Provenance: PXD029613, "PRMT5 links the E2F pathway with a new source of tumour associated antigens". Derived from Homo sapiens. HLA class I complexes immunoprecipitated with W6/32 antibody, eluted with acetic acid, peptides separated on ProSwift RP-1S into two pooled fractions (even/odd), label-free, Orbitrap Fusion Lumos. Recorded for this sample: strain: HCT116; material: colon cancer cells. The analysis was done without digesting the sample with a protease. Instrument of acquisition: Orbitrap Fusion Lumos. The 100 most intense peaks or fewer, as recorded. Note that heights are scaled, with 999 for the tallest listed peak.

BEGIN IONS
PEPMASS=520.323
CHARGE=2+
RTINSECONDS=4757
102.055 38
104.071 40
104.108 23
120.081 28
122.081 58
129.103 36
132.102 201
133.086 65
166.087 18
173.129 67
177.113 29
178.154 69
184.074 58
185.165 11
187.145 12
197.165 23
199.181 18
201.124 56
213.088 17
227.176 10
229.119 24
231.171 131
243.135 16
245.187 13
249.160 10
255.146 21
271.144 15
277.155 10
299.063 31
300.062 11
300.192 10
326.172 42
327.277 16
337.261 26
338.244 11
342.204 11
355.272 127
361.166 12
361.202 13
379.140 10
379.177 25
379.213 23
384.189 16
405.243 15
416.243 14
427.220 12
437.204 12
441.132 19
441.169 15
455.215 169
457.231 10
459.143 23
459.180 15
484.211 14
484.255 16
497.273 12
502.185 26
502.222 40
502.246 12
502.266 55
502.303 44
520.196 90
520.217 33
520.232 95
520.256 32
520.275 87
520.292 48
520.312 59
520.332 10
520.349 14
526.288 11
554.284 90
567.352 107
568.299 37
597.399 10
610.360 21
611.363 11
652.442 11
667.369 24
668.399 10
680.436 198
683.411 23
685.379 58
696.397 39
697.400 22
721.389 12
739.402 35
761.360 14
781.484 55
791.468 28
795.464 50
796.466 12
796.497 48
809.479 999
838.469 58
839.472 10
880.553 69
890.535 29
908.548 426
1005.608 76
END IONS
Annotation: 132.10 = y1 +L; 231.17 = y2 +V; 685.38 = y6; 355.27 = b3 +KLL; 567.35 = b5 +PD; 680.44 = b6 +L; 809.48 = b7 +E; 405.24 = b7²⁺; 908.55 = b8 +V; 342.20 = y3-H2O; 667.37 = y6-H2O; 337.26 = b3-H2O; 338.24 = b3-NH3; 791.47 = b7-H2O; 890.54 = b8-H2O; 327.28 = a3; 652.44 = a6; 781.48 = a7; 880.55 = a8; 199.18 = internal-LL-CO; 201.12 = internal-DL-CO; 213.09 = internal-PD; 227.18 = internal-LL; 229.12 = internal-DL; 243.14 = internal-LE; 326.17 = internal-LPD; 455.22 = internal-PDLE; 457.23 = internal-DLEV; 554.28 = internal-PDLEV; 102.06 = imm(E)
Match: KLLPDLEVL
Assignment confidence: 99%
Competing matches: none found
Mods: none | Molecular formula: C49H86N10O14 | Calculated mass: 1038.6325 Da | Cleavages seen: 5 of 8 | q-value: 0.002 | Protein match: Envoplakin (EVPL, Q92817) | Location: 1233-1241 | Precursor neutral mass: 1038.631 Da | Stretches of unproven order: K1-L3, P4-D5